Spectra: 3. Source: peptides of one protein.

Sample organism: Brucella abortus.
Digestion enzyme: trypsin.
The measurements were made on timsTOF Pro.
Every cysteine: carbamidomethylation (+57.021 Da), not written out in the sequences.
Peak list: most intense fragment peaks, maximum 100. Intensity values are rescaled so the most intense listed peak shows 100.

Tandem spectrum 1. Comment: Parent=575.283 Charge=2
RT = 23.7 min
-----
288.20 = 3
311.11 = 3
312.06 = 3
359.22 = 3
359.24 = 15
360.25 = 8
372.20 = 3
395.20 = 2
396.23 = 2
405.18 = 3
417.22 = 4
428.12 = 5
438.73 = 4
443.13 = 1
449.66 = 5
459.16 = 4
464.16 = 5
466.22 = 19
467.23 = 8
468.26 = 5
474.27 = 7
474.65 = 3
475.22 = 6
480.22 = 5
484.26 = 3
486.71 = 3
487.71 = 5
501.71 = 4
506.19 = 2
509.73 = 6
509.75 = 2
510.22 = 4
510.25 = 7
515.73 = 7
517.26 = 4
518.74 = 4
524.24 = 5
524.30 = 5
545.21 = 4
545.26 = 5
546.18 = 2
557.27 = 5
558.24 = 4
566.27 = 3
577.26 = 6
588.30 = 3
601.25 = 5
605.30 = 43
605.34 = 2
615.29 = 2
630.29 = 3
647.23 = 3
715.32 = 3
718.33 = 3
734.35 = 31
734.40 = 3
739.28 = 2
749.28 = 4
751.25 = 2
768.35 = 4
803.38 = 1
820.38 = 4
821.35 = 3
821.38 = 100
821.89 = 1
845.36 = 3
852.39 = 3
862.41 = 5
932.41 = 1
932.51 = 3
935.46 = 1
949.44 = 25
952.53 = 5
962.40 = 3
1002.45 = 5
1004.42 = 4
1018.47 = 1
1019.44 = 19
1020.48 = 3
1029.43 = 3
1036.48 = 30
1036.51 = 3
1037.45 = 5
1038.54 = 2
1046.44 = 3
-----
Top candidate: LSQSEMDALR [0.99]
Peak identities: y2 = 288.20 | y3 = 359.24 | y8-H2O(2+) = 466.22 | y4 = 474.27 | y8(2+) = 475.22 | y9-H2O(2+) = 509.73 | y9-NH3(2+) = 510.22 | a5 = 517.26 | y9(2+) = 518.74 | b5 = 545.26 | precursor-H2O(2+) = 566.27 | y5 = 605.30 | y6 = 734.35 | y7-H2O = 803.38 | y7 = 821.38 | y8-NH3 = 932.41 | y8 = 949.44 | y9-H2O = 1018.47 | y9-NH3 = 1019.44 | y9 = 1036.48

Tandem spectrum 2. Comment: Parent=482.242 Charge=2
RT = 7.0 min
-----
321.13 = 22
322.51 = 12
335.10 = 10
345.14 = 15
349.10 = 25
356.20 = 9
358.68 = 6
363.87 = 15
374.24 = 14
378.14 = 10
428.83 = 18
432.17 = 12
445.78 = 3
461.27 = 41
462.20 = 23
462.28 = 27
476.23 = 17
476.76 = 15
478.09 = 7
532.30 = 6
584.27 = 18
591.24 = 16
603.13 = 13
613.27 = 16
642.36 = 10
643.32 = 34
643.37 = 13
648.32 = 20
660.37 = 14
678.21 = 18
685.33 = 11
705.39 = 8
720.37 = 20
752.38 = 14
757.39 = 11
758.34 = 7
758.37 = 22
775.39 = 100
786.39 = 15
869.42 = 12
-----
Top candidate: STDQASLGGK [0.99]
Peak identities: TDQ internal = 345.14 | y4 = 374.24 | b4 = 432.17 | y5 = 461.27 | y6 = 532.30 | y7-H2O = 642.36 | y7 = 660.37 | y8-H2O = 757.39 | y8-NH3 = 758.37 | y8 = 775.39

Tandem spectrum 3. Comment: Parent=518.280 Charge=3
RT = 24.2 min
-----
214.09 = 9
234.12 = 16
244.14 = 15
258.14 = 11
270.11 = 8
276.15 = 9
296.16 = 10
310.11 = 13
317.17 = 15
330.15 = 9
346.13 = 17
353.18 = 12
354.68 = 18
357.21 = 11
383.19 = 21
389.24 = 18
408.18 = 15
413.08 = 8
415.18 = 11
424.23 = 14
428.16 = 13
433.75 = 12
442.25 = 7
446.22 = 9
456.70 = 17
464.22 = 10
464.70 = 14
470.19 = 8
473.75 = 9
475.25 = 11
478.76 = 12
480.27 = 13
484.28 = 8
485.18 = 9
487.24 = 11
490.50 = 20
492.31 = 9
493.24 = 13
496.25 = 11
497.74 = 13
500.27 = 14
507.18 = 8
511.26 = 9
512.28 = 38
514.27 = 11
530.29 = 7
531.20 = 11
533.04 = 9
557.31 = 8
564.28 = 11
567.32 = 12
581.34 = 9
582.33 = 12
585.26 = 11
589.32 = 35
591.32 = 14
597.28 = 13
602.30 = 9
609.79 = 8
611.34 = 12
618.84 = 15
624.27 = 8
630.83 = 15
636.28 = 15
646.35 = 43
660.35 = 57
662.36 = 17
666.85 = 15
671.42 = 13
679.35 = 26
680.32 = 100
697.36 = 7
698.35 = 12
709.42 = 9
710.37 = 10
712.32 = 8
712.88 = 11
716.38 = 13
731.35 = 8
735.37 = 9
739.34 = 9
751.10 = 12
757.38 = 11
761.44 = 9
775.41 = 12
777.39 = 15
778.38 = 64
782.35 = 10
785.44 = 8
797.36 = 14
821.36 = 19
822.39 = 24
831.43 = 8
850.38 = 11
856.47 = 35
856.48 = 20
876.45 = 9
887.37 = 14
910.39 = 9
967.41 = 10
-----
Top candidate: QEVKPDPVAEAIEK [0.99]
Peak identities: y2-H2O = 258.14 | y2 = 276.15 | DPVA internal = 383.19 | y3 = 389.24 | b9-H2O(2+) = 473.75 | precursor-H2O(3+) = 512.28 | b5 = 582.33 | y5 = 589.32 | b12-NH3(2+) = 630.83 | y6 = 660.35 | b6-H2O = 679.35 | b6-NH3 = 680.32 | b6 = 697.36 | y13(2+) = 712.88 | b7-NH3 = 777.39 | y8 = 856.48 | b8-NH3 = 876.45

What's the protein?
TolA, tolA protein (tolA, Q57BI2).

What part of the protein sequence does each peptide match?
QEVKPDPVAEAIEK (148-161), STDQASLGGK (241-250), LSQSEMDALR (258-267).

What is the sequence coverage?
Coverage: 34 of 356 residues, 10%.